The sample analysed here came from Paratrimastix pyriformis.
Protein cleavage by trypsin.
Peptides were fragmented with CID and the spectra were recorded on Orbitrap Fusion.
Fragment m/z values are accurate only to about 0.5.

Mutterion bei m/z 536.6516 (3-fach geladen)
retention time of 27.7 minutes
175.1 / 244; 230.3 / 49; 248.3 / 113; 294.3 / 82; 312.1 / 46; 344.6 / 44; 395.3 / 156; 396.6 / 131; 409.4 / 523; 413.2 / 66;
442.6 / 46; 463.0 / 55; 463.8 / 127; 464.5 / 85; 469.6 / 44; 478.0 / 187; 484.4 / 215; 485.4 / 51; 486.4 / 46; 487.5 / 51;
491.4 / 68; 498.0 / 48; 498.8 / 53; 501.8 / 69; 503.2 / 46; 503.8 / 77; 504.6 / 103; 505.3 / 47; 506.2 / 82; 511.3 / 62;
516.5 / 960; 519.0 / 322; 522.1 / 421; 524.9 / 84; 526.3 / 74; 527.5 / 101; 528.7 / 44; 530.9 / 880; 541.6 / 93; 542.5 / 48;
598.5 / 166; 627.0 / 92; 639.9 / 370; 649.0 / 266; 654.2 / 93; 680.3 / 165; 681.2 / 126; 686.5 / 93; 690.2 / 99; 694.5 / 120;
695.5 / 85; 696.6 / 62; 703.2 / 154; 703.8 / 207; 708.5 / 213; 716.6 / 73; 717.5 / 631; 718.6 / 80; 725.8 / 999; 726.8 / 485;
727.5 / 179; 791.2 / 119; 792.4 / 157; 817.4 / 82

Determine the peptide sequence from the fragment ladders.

The uncharged mass of the precursor at m/z 536.6516 (3+) is 1606.933 Da.

y-ion series, C-terminus onward, starting at 19.018 (water plus a proton):
y1 175.1: +156.1 = R
y2 312.1: +137.0 = H
y3 413.2: +101.1 = T
y4 526.3: +113.1 = L/I
y5 654.2: +127.9 = Q
y6 791.2: +137.0 = H
Last y ion to MH+: 816.7 = a gap of unknown composition

What the steps support is <816.7>HQLTHR; they leave the rest open. Each L may be isoleucine.

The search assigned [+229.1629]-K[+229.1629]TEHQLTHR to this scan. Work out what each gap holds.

816.7: [+229.1629]-K[+229.1629]TE, 816.511 by calculation
The peptide's calculated mass is 1606.931 Da.

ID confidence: 99%
Fragment annotation:
175.1 y1
294.3 b1^2+ or y2-H2O
312.1 y2
395.3 y3-H2O
396.6 y6^2+
409.4 b3^2+
413.2 y3
478.0 b4^2+
511.3 y8^2+
526.3 y4
530.9 prec-H2O^3+
598.5 b6^2+
639.9 b7-H2O^2+
649.0 b7^2+
654.2 y5
708.5 b8-H2O^2+
717.5 b8^2+
791.2 y6
817.4 b3